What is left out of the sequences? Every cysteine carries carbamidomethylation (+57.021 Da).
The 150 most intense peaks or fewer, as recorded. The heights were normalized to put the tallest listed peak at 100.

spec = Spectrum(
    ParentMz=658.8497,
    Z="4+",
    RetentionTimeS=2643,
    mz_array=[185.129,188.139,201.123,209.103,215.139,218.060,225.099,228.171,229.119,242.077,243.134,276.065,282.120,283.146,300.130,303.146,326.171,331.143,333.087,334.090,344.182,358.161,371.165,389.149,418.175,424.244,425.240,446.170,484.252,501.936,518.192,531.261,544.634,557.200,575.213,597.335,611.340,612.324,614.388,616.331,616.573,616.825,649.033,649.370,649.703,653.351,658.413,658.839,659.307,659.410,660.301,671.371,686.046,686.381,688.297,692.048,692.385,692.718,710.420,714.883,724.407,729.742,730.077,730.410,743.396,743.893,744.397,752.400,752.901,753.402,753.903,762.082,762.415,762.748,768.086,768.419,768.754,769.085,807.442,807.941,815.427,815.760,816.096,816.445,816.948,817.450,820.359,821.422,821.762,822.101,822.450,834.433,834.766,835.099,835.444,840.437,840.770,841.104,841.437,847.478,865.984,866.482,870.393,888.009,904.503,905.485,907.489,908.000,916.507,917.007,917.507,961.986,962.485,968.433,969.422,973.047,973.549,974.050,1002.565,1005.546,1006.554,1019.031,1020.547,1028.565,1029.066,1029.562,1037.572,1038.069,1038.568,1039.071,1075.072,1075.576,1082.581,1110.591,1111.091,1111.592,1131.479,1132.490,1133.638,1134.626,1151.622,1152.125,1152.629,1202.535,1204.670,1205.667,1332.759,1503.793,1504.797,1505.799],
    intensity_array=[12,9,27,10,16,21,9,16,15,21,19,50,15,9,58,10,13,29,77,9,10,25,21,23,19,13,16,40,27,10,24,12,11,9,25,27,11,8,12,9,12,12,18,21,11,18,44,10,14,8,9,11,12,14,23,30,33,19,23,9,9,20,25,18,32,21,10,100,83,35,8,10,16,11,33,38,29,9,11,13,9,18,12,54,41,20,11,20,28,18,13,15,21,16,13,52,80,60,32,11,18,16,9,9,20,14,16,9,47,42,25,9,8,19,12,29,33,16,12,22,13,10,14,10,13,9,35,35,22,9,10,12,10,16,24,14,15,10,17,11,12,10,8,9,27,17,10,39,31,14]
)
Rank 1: LGCDIEITVKPTTAQTGHLILAHSG
Certainty: 0.99
Mods: only the fixed ones | Calculated monoisotopic mass: 2631.3690 Da | Cleavages seen: 19 of 24 | Protein's organism: Photorhabdus laumondii | Neutral mass: 2631.370 Da | Order not shown by the fragments: P11-T12, T13-Q15, H23-G25
Peak annotations: 185.13 [internal LA] | 201.12 [internal TV] | 209.10 [internal AH] | 215.14 [internal IT] | 218.06 [internal GC] | 225.10 [internal HS] | 228.17 [internal VK] | 229.12 [internal DI] | 243.13 [internal IE] | 276.07 [internal CD] | 282.12 [y3-H2O] | 300.13 [y3] | 303.15 [a3] | 326.17 [internal EIT-H2O] | 331.14 [b3] | 333.09 [internal GCD] | 334.09 [internal GCD iso1] | 344.18 [internal EIT] | 358.16 [internal DIE] | 371.17 [y4] | 389.15 [internal CDI] | 418.18 [a4] | 424.24 [y8²⁺] | 446.17 [b4] | 484.25 [y5] | 501.94 [y15³⁺] | 518.19 [internal CDIE] | 544.63 [y16³⁺] | 597.34 [y6] | 611.34 [y18³⁺] | 616.33 [y23⁴⁺] | 616.57 [y23⁴⁺ iso1] | 616.83 [y23⁴⁺ iso2] | 649.03 [y19³⁺] | 649.37 [y19³⁺ iso1] | 649.70 [y19³⁺ iso2] | 653.35 [y13²⁺] | 660.30 [a6] | 688.30 [b6] | 692.05 [y20³⁺] | 692.39 [y20³⁺ iso1] | 692.72 [y20³⁺ iso2] | 710.42 [y7] | 729.74 [y21³⁺] | 730.08 [y21³⁺ iso1] | 730.41 [y21³⁺ iso2] | 743.40 [y15-H2O²⁺] | 743.89 [y15-H2O²⁺ iso1] | 744.40 [y15-H2O²⁺ iso2] | 752.40 [y15²⁺] | 752.90 [y15²⁺ iso1] | 753.40 [y15²⁺ iso2] | 753.90 [y15²⁺ iso3] | 768.09 [y22³⁺] | 768.42 [y22³⁺ iso1] | 768.75 [y22³⁺ iso2] | 769.09 [y22³⁺ iso3] | 807.44 [y16-H2O²⁺] | 807.94 [y16-NH3²⁺] | 816.45 [y16²⁺] | 816.95 [y16²⁺ iso1] | 817.45 [y16²⁺ iso2] | 821.42 [y23³⁺] | 821.76 [y23³⁺ iso1] | 822.10 [y23³⁺ iso2] | 840.44 [y24³⁺] | 840.77 [y24³⁺ iso1] | 841.10 [y24³⁺ iso2] | 841.44 [y24³⁺ iso3] | 847.48 [y8] | 865.98 [y17²⁺] | 866.48 [y17²⁺ iso1] | 904.50 [y9] | 916.51 [y18²⁺] | 917.01 [y18²⁺ iso1] | 917.51 [y18²⁺ iso2] | 961.99 [b18²⁺] | 962.49 [b18²⁺ iso1] | 973.05 [y19²⁺] | 973.55 [y19²⁺ iso1] | 974.05 [y19²⁺ iso2] | 1005.55 [y10] | 1006.55 [y10 iso1] | 1028.57 [y20-H2O²⁺] | 1029.07 [y20-H2O²⁺ iso1] | 1029.56 [y20-H2O²⁺ iso2] | 1037.57 [y20²⁺] | 1038.07 [y20²⁺ iso1] | 1038.57 [y20²⁺ iso2] | 1039.07 [y20²⁺ iso3] | 1075.07 [b20²⁺] | 1075.58 [b20²⁺ iso1] | 1151.62 [y22²⁺] | 1152.13 [y22²⁺ iso1] | 1152.63 [y22²⁺ iso2] | 1503.79 [y15] | 1504.80 [y15 iso1] | 1505.80 [y15 iso2]

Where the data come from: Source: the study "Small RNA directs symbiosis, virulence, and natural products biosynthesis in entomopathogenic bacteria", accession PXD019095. Source species: Photorhabdus laumondii. The protease used was trypsin. Instrument = Q Exactive.